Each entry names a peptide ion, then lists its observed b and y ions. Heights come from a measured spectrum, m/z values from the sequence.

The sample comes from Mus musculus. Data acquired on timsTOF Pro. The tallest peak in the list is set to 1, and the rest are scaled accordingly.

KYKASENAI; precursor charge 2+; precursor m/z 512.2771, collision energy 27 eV
317.182   0.21 (y3), 420.261   0.19 (b3), 446.225   0.21 (y4), 491.298   0.25 (b4),
533.257   0.22 (y5), 578.330   0.15 (b5), 604.294   0.15 (y6), 707.372   0.90 (b6),
732.389   0.27 (y7), 821.415   0.94 (b7), 892.452   1.00 (b8), 895.452   0.52 (y8)

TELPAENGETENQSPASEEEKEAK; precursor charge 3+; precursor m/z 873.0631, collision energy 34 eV
344.182   0.87 (b3), 512.271   0.58 (b5), 602.788   0.61 (y11²⁺), 604.330   0.71 (y5),
641.314   0.84 (b6), 723.839   1.00 (y13²⁺), 838.884   0.65 (y15²⁺), 903.405   0.68 (y16²⁺),
941.421   0.83 (b9), 949.447   0.32 (y8), 988.938   0.70 (y18²⁺), 1053.459   0.31 (y19²⁺),
1088.977   0.86 (y20²⁺)

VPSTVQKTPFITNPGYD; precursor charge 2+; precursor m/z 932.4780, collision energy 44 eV
451.182   1.00 (y4), 484.277   0.27 (b5), 565.225   0.21 (y5), 740.430   0.38 (b7),
841.478   0.22 (b8), 1023.478   0.27 (y9), 1085.599   0.16 (b10)

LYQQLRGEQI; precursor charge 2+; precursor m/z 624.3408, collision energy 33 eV
405.213   0.87 (b3), 446.225   0.17 (y4), 533.272   0.18 (b4), 602.326   0.60 (y5),
646.356   0.46 (b5), 715.410   0.29 (y6), 802.457   0.56 (b6), 843.468   0.57 (y7),
859.478   0.16 (b7), 971.527   1.00 (y8), 988.521   0.64 (b8)

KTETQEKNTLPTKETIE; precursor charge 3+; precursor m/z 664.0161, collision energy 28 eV
359.193   0.41 (b3), 530.767   0.50 (b9²⁺), 573.306   0.56 (y10²⁺), 587.309   0.79 (b10²⁺),
619.330   0.27 (y5), 686.359   0.51 (b12²⁺), 717.341   0.36 (b6), 720.377   0.25 (y6),
750.407   0.70 (b13²⁺), 816.428   0.48 (y14²⁺), 817.430   1.00 (y7), 845.436   0.31 (b7),
865.452   0.58 (b15²⁺), 880.949   0.49 (y15²⁺), 921.994   0.45 (b16²⁺), 931.473   0.34 (y16²⁺)

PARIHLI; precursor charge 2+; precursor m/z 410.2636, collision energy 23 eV
325.198   0.10 (b3), 382.245   0.13 (y3), 438.282   0.09 (b4), 575.341   1.00 (b5),
651.430   0.19 (y5), 688.425   0.24 (b6), 722.467   0.16 (y6)

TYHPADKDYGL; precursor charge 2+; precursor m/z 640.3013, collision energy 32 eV
352.187   0.23 (y3), 402.177   1.00 (b3), 499.230   0.34 (b4), 570.267   0.30 (b5),
595.309   0.34 (y5), 685.294   0.23 (b6), 710.336   0.13 (y6), 781.373   0.22 (y7),
813.389   0.38 (b7), 878.425   0.65 (y8), 928.416   0.27 (b8), 1015.484   0.28 (y9)

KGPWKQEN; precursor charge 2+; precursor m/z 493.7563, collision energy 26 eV
390.162   0.53 (y3), 469.256   1.00 (b4), 518.257   0.77 (y4), 597.351   0.77 (b5),
704.336   0.70 (y5), 725.409   0.53 (b6), 801.389   0.52 (y6), 854.452   0.64 (b7),
858.410   0.77 (y7)

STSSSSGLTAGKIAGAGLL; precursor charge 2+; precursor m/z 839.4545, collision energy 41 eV
373.245   0.45 (y4), 430.266   0.32 (y5), 501.303   0.18 (y6), 537.215   0.41 (b6),
594.237   0.15 (b7), 707.321   1.00 (b8), 742.482   0.08 (y8), 799.504   0.48 (y9),
808.368   0.18 (b9), 870.541   0.48 (y10), 879.405   0.37 (b10), 971.588   0.63 (y11),
1084.672   0.07 (y12)

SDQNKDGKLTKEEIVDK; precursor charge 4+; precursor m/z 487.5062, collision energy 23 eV
331.125   0.26 (b3), 361.208   0.20 (y3), 430.740   0.37 (y7²⁺), 437.207   0.17 (b8²⁺),
445.168   0.28 (b4), 474.292   0.36 (y4), 481.264   0.42 (y8²⁺), 493.749   0.35 (b9²⁺),
537.806   0.31 (y9²⁺), 544.273   0.17 (b10²⁺), 573.263   0.15 (b5), 601.853   0.37 (y10²⁺),
603.335   0.25 (y5), 608.320   0.33 (b11²⁺), 630.364   0.26 (y11²⁺), 672.841   0.30 (b12²⁺),
687.877   0.24 (y12²⁺), 688.290   1.00 (b6), 732.377   0.28 (y6), 737.363   0.21 (b13²⁺),
745.311   0.16 (b7), 751.925   0.17 (y13²⁺), 793.905   0.13 (b14²⁺), 808.946   0.28 (y14²⁺),
843.439   0.18 (b15²⁺), 860.472   0.27 (y7), 873.406   0.18 (b8), 961.520   0.13 (y8),
986.490   0.34 (b9), 1074.604   0.08 (y9), 1087.538   0.20 (b10)

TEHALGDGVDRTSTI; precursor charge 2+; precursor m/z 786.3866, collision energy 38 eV
368.156   0.51 (b3), 421.229   0.14 (y4), 439.194   0.76 (b4), 552.278   1.00 (b5),
577.330   0.34 (y5), 609.299   0.30 (b6), 692.357   0.37 (y6), 724.326   0.30 (b7),
781.348   0.13 (b8), 791.426   0.25 (y7), 848.447   0.30 (y8), 880.416   0.18 (b9),
963.474   0.26 (y9), 995.443   0.22 (b10), 1020.496   0.54 (y10)

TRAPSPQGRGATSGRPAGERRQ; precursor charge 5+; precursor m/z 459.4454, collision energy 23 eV
329.193   0.92 (b3), 369.698   0.81 (b7²⁺), 407.220   1.00 (y7²⁺), 426.246   0.43 (b4),
459.279   0.94 (y3), 476.260   0.65 (b9²⁺), 485.270   0.08 (y8²⁺), 513.278   0.84 (b5),
557.297   0.61 (y10²⁺), 588.321   0.39 (y4), 590.813   0.54 (b12²⁺), 634.329   0.46 (b13²⁺),
645.343   0.19 (y5), 662.839   0.52 (b14²⁺), 740.890   0.81 (b15²⁺), 789.416   0.18 (b16²⁺)